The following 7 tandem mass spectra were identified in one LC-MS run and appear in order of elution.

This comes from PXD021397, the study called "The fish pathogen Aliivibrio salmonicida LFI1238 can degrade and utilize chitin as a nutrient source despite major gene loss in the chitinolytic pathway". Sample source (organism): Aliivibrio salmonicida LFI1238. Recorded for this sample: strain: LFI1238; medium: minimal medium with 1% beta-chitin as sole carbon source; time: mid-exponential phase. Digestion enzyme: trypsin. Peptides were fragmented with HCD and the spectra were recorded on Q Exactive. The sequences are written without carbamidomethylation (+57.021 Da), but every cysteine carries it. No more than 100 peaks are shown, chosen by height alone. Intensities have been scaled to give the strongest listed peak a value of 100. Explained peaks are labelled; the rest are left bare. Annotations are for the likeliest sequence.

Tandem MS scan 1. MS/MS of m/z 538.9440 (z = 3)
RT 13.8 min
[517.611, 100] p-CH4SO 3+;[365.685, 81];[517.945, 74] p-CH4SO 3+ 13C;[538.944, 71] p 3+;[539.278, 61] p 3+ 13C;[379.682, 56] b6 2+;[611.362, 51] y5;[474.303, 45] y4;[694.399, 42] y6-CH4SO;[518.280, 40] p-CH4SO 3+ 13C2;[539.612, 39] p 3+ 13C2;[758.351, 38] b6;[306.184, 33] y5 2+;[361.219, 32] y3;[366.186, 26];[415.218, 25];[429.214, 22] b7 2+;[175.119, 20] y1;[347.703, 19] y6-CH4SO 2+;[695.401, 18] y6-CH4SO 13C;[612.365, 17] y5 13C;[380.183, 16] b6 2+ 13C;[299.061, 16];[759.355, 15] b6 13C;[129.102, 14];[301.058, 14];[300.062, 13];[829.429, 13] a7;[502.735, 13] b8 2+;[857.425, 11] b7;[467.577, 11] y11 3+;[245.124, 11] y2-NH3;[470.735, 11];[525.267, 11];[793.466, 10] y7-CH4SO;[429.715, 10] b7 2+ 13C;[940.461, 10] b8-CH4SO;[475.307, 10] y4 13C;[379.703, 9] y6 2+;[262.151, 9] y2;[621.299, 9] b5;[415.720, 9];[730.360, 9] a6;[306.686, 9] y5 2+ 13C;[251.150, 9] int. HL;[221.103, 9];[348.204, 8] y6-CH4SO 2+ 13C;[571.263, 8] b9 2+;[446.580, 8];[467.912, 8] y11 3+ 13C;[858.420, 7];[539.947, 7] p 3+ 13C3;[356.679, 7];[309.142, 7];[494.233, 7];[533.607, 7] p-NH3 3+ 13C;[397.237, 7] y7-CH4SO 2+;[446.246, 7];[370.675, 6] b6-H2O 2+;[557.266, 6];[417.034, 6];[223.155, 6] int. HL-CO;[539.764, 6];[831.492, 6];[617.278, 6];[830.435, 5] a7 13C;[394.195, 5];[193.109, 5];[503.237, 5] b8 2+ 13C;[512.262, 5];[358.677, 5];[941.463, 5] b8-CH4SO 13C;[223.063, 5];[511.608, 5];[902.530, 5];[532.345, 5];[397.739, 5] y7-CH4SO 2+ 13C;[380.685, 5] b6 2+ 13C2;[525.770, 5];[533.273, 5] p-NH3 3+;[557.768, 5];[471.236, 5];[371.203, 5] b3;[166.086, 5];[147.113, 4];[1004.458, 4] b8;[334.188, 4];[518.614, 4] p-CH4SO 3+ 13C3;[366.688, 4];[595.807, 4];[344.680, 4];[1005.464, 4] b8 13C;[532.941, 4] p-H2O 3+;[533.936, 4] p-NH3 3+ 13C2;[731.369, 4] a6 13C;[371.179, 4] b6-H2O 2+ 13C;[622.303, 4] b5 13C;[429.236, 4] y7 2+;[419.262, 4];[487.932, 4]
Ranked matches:
- VDRYSHVM[+15.9949]HLVSR (firm, 99%)
Formula: C69H111N23O20S; Explained intensity: 74%; Protein match: Anthranilate synthase component 1 (trpE, B6EJA7); Organism: Aliivibrio salmonicida; Residues the ladder does not order: V1-D2, Y4-S5

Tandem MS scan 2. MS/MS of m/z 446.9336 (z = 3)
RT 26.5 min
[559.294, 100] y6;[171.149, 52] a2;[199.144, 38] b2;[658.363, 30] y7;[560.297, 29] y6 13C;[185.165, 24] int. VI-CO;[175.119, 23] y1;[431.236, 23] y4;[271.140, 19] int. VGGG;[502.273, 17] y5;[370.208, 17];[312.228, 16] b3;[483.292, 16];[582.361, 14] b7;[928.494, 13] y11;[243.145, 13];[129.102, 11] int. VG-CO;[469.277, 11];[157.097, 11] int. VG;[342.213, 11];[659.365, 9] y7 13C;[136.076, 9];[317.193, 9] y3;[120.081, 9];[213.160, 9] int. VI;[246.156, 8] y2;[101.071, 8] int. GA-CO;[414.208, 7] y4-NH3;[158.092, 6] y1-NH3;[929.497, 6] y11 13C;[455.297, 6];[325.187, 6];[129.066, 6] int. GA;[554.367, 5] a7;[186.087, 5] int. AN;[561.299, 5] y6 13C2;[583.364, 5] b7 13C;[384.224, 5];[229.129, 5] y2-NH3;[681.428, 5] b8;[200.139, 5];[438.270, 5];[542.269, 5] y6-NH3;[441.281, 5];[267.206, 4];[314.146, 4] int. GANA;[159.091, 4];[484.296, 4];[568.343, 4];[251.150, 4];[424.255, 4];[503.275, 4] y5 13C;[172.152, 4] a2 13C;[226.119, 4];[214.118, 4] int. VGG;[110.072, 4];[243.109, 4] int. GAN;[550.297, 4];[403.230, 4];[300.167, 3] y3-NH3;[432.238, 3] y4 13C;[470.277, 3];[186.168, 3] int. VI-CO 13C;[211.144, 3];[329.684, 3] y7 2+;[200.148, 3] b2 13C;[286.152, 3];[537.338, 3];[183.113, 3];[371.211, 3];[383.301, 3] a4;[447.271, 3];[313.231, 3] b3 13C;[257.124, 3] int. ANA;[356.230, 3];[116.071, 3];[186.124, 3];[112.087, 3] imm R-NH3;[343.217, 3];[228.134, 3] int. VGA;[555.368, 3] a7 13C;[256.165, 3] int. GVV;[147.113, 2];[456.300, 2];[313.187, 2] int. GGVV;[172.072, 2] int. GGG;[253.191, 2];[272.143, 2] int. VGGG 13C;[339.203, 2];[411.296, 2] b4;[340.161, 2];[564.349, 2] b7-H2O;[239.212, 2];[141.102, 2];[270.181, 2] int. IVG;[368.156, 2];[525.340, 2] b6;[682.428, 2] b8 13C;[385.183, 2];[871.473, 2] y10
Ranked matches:
- VVIVGGGVVGANAAR (firm, 99%)
Formula: C58H103N19O17; Explained intensity: 74%; Protein match: Alanine dehydrogenase (aladh, B6ENN0); Organism: Aliivibrio salmonicida; Residues the ladder does not order: none

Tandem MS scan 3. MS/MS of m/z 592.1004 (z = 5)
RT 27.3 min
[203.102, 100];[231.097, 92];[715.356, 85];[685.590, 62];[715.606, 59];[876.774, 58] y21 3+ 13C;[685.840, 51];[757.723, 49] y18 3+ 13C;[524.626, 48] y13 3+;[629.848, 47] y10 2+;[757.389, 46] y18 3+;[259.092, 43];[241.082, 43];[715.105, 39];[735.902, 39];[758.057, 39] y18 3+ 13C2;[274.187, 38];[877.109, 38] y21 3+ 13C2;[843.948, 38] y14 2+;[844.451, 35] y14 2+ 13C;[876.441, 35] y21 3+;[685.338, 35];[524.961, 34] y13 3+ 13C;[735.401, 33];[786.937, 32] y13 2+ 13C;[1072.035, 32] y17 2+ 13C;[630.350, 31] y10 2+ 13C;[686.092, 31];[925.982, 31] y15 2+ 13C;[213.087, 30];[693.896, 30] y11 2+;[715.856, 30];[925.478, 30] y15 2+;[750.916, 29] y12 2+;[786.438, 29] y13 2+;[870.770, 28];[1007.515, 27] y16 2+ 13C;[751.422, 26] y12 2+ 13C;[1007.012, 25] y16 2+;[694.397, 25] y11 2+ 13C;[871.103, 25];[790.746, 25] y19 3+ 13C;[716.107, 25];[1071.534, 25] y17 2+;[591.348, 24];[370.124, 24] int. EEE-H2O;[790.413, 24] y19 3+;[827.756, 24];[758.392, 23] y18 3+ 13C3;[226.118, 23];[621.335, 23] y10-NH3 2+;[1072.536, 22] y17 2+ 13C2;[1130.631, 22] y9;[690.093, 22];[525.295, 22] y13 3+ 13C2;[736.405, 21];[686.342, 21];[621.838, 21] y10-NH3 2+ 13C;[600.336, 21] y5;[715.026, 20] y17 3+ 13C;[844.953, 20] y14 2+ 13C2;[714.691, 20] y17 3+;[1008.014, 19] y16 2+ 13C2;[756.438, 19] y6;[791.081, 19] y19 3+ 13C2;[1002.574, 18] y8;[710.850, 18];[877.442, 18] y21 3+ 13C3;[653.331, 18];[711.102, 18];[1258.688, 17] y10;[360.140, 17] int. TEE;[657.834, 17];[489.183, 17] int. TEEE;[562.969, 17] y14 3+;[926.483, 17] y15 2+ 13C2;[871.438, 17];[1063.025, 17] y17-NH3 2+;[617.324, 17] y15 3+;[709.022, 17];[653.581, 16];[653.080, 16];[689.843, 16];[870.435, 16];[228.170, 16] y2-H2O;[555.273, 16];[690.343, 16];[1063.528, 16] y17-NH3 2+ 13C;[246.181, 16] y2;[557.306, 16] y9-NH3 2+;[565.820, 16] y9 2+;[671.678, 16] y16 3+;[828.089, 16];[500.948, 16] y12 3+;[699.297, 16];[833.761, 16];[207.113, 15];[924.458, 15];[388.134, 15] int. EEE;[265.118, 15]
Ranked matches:
- VTEEEVKEYYDANKQQFVRPEQVK (firm, 99%)
Formula: C131H202N34O44; Explained intensity: 53%; Protein match: Periplasmic chaperone PpiD (VSAL_I0823, B6EHK8); Organism: Aliivibrio salmonicida; Residues the ladder does not order: V1-E3, F17-V18, P20-Q22, V23-K24

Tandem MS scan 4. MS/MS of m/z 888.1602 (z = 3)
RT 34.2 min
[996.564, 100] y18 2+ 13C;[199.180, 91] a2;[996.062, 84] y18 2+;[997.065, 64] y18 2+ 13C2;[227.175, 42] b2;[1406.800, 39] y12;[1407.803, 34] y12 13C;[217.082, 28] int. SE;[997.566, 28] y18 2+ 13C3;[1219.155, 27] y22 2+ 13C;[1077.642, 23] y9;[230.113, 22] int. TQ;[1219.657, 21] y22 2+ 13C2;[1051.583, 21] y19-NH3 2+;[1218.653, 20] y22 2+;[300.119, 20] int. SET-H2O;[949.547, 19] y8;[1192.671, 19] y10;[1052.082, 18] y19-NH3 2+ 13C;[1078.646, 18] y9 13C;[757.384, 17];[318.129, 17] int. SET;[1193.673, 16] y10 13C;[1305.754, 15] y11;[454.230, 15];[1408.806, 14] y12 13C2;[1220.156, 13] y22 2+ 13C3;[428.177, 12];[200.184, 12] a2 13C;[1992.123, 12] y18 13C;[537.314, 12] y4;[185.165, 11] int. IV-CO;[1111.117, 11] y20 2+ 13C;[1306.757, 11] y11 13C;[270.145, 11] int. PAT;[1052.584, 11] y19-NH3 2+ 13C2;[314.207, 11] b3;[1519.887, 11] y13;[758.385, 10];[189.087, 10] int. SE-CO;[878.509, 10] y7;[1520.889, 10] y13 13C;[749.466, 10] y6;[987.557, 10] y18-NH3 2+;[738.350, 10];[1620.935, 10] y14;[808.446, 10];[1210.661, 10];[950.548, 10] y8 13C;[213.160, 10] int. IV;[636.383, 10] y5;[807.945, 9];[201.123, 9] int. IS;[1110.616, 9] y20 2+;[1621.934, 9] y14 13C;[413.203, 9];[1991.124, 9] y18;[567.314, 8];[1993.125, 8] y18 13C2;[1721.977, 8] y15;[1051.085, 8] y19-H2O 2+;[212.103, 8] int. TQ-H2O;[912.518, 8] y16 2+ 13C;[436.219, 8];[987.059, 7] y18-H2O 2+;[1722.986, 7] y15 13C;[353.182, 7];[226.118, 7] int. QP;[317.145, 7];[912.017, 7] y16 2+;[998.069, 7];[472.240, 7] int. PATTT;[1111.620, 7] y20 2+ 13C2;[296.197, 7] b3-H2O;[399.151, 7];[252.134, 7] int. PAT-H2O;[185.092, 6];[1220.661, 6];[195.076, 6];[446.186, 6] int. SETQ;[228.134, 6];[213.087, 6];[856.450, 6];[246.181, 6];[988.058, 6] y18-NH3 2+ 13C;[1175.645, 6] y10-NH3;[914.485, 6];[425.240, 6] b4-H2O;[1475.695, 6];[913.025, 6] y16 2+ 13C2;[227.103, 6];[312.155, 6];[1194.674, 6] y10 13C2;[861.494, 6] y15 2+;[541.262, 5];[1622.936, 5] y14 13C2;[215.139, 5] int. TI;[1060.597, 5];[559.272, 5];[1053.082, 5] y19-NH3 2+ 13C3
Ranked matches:
- IISETQPATTTITLDKAEIVSFKR (firm, 99%)
Formula: C118H200N30O39; Explained intensity: 84%; Protein match: Cytosine deaminase (codA, B6ENH3); Organism: Aliivibrio salmonicida; Residues the ladder does not order: T5-Q6, P7-A8, S21-R24

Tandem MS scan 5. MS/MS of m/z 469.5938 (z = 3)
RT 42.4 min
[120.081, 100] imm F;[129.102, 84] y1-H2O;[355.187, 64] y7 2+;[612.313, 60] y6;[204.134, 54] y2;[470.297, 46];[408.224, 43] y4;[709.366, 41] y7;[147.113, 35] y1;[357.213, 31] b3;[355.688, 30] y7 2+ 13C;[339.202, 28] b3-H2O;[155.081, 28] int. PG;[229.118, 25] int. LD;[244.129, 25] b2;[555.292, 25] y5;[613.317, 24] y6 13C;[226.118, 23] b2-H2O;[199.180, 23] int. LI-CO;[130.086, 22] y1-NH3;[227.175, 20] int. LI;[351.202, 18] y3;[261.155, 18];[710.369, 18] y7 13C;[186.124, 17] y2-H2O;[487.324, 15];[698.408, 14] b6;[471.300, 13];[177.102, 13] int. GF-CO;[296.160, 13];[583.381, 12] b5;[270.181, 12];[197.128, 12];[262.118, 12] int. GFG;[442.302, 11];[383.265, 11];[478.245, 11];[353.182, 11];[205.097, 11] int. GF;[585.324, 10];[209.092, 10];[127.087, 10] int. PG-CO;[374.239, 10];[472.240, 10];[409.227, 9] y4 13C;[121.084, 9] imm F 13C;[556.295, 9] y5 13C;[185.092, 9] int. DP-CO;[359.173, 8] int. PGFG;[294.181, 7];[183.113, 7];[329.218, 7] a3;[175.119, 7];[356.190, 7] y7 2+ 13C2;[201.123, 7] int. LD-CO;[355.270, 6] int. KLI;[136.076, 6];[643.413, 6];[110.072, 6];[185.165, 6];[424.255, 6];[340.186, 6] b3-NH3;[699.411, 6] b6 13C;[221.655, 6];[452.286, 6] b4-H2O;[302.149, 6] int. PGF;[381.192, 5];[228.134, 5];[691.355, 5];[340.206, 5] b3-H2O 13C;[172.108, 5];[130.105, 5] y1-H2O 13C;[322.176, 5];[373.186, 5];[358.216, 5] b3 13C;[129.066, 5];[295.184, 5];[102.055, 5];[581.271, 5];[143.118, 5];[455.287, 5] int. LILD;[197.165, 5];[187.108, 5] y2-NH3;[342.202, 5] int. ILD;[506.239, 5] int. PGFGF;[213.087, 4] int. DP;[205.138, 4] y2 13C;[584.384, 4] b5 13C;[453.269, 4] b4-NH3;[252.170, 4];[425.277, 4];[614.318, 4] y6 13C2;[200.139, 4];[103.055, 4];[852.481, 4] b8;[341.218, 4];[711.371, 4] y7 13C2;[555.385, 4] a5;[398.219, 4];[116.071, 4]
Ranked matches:
- DKLILDPGFGFGK (firm, 99%)
Formula: C67H103N15O18; Explained intensity: 75%; Protein match: Dihydropteroate synthase (folP, B6END7); Organism: Aliivibrio salmonicida; Residues the ladder does not order: D1-K2

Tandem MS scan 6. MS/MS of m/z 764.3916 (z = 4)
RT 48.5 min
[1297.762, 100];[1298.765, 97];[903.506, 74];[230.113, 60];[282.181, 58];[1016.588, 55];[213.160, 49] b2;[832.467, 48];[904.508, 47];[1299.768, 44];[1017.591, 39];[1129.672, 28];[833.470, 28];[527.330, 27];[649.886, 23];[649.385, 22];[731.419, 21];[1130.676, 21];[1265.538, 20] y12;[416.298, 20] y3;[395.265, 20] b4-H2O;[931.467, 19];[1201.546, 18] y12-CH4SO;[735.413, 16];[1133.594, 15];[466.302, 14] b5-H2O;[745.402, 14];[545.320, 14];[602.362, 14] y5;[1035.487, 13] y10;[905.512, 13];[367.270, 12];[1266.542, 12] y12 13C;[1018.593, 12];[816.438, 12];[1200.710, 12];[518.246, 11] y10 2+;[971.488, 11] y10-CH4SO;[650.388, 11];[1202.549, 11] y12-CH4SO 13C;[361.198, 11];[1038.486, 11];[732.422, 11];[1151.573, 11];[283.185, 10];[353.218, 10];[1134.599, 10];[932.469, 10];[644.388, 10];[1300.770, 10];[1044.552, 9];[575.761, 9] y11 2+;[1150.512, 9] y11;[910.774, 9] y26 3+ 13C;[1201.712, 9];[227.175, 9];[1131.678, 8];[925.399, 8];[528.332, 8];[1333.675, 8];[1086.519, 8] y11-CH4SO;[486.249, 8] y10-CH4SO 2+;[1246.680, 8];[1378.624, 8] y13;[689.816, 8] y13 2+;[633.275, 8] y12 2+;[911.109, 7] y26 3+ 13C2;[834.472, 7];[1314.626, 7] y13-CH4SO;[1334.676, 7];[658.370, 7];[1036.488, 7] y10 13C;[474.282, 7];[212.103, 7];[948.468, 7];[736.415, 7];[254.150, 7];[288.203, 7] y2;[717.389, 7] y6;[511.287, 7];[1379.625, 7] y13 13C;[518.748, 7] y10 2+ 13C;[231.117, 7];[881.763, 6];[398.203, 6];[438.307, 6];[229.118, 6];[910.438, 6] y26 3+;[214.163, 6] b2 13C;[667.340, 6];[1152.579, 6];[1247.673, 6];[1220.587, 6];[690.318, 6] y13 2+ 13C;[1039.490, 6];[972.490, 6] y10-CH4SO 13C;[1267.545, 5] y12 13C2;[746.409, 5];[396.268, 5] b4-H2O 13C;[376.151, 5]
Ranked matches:
- VILSASQEGDHILLSIIDDGGGM[+15.9949]DADKLR (firm, 99%)
Formula: C129H216N36O47S; Explained intensity: 23%; Protein match: Chemotaxis protein CheA (cheA, B6EJB7); Organism: Aliivibrio salmonicida; Residues the ladder does not order: V1-I2, S4-I16, G20-M23, A25-D26, L28-R29
Another precursor seems to contribute: TQPALLATSVALWR, 2+, precursor 763.94. Ions: 230.113 (b2), 361.198 (y2), 398.203 (b4), 474.282 (y3), 511.287 (b5), 545.320 (y4), 644.388 (y5), 731.419 (y6), 832.467 (y7), 903.506 (y8), 1016.588 (y9), 1129.672 (y10), 1200.710 (y11), 1297.762 (y12)

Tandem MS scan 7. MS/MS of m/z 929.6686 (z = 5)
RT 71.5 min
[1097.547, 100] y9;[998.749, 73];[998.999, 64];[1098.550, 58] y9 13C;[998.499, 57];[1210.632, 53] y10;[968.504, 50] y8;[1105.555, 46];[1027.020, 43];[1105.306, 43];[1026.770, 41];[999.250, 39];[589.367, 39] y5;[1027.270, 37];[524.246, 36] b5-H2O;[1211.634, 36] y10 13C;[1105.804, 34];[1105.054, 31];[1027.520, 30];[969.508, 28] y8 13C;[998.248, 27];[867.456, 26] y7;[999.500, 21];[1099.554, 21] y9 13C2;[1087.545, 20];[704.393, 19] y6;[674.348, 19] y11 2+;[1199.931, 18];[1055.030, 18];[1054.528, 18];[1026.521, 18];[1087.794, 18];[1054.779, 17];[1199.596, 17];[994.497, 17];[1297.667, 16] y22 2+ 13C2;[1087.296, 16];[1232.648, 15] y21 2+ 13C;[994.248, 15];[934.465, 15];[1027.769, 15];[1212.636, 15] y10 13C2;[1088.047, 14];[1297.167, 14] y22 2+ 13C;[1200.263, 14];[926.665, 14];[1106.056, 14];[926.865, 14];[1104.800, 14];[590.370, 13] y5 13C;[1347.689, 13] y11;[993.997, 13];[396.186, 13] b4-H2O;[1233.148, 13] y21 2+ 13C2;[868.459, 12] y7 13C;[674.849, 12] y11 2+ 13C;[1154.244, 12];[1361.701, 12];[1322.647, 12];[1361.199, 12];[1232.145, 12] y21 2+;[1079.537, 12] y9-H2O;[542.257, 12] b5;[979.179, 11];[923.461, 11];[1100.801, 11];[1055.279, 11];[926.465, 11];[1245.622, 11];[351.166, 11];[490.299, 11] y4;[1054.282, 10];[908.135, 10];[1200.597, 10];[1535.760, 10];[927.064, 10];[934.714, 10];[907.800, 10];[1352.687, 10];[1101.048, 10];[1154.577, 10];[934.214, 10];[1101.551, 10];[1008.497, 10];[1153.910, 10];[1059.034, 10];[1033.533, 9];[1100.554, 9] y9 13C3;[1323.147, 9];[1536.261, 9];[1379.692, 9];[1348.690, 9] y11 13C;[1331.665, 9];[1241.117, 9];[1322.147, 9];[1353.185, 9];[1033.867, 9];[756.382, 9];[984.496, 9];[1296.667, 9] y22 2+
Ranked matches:
- EVANQIGTVHHEMTYTIQEGLDAIRDVIYHIETYDVTTIR (firm, 99%)
Formula: C204H319N55O67S; Explained intensity: 35%; Protein match: asparagine synthase (glutamine-hydrolyzing) (asnB, B6EHL2); Organism: Aliivibrio salmonicida; Residues the ladder does not order: E1-Q5, I6-Q18, G20-Y29, T37-R40